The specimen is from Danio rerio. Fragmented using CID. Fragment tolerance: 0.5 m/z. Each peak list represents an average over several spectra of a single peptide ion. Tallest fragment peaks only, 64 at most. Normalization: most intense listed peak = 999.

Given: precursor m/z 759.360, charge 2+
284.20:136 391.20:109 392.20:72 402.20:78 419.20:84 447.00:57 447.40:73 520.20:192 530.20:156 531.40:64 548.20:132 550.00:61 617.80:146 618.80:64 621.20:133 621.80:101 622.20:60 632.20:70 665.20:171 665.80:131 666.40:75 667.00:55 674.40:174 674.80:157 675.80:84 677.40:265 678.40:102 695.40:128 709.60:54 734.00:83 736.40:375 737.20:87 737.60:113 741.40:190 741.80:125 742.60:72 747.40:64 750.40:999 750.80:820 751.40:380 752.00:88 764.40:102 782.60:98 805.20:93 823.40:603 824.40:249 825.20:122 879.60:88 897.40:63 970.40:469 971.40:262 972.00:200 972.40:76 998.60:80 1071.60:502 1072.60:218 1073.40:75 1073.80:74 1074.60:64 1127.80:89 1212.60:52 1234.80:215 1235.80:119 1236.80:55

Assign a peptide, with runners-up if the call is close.
- GILYTFSDTETDR 0.99

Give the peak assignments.
prec-H2O 2+	750.40
y7	823.40
y9	1071.60
y8	970.40
y6	736.40
b6-H2O	677.40
y8 13C	971.40
y7 13C	824.40
y9 13C	1072.60
y4	520.20
y11 2+	674.40
b5-H2O	530.20
y10 2+	617.80
b3	284.20
y5	621.20
b5	548.20
b6	695.40
y3	391.20
b7-H2O	764.40
b6-H2O 13C	678.40
b7	782.60
a4	419.20
b9	998.60
b4	447.40
b8	897.40

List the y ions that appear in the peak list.
y3, y4, y5, y6, y7, y8, y9, y10 and y11.

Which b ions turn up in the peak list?
b3, b4, b5, b6, b7, b8 and b9.